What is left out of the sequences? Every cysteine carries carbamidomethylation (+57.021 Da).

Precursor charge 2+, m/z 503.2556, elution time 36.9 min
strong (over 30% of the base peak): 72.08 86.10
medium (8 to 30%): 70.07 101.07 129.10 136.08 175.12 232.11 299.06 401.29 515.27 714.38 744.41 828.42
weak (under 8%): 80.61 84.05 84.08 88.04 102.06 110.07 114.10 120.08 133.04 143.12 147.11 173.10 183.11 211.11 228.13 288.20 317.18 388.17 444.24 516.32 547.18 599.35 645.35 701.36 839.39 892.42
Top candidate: LNDM(ox)DLIR
Chance of being right: 99%
Also possible: none close
Molecular formula: C41H72N12O15S | Theoretical neutral mass: 1004.4961 Da | Error: +0.6 ppm | Explained intensity: 48% | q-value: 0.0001 | Measured neutral mass: 1004.497 Da | Order not fixed by the main ion series: D3-M4
Labelled peaks:
86.10: imm. L/I
175.12: y1
714.38: y6-CH4SO
828.42: y7-CH4SO
401.29: y3
645.35: y5-H2O
228.13: b2
599.35: y5-CH4SO
88.04: imm. D
211.11: b2-NH3
516.32: y4
892.42: y7
288.20: y2

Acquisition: The sample material stems from Schistosoma mansoni. Conditions of this sample: material: esophageal fragment; time: adult, 45 days after mouse infection. The proteins underwent trypsin digestion.